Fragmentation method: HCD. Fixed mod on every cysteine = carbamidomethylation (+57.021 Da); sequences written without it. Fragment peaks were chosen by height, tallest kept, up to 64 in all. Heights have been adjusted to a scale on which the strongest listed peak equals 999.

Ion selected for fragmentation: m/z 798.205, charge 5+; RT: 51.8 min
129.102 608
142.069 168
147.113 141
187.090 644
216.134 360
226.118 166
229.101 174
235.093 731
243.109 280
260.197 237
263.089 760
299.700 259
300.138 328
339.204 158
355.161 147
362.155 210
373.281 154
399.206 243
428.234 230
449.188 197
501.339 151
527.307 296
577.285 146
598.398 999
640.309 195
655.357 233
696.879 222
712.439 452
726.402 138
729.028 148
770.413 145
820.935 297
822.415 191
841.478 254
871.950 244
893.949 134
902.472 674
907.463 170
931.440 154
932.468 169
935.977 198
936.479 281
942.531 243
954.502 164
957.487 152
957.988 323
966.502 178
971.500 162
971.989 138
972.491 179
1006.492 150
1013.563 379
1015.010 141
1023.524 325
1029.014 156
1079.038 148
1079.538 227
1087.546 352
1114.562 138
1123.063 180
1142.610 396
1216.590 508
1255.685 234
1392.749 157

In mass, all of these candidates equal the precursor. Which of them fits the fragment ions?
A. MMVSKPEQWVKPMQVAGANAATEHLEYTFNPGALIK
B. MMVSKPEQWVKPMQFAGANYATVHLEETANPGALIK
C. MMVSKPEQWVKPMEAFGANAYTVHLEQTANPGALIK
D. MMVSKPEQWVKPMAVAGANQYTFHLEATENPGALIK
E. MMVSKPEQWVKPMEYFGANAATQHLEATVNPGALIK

The answer is D. Matched b and y ions: 16 for A, 20 for B, 14 for C, 33 for D and 15 for E.

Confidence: almost certain
Fragment assignments: 147.113 is y1+ | 260.197 is y2+ | 373.281 is y3+ | 501.339 is y5+ | 598.398 is y6+ | 299.700 is y6++ | 712.439 is y7+ | 841.478 is y8+ | 942.531 is y9+ | 1013.563 is y10+ | 1142.610 is y11+ | 1255.685 is y12+ | 1392.749 is y13+ | 696.879 is y13++ | 770.413 is y14++ | 820.935 is y15++ | 902.472 is y16++ | 966.502 is y17++ | 1023.524 is y18++ | 1087.546 is y20++ | 1123.063 is y21++ | 957.487 is y27+++ | 263.089 is b2+ | 362.155 is b3+ | 449.188 is b4+ | 577.285 is b5+ | 931.440 is b8+ | 1216.590 is b10+ | 822.415 is b14++ | 871.950 is b15++ | 907.463 is b16++ | 935.977 is b17++ | 971.500 is b18++ | 129.102 is y1-H2O+ | 893.949 is y16-NH3++ | 957.988 is y17-NH3++ | 1015.010 is y18-NH3++ | 1079.038 is y20-NH3++ | 1114.562 is y21-NH3++ | 235.093 is a2+ | 216.134 is int(SK) | 226.118 is int(PGA) | 229.101 is int(PM) | 243.109 is int(NQ) | 300.138 is int(PMA) | 339.204 is int(PGAL) | 355.161 is int(PEQ) | 399.206 is int(PMAV) | 428.234 is int(KPMA) | 640.309 is int(PEQWV) | 936.479 is b17++ iso1 | 1079.538 is y20-NH3++ iso1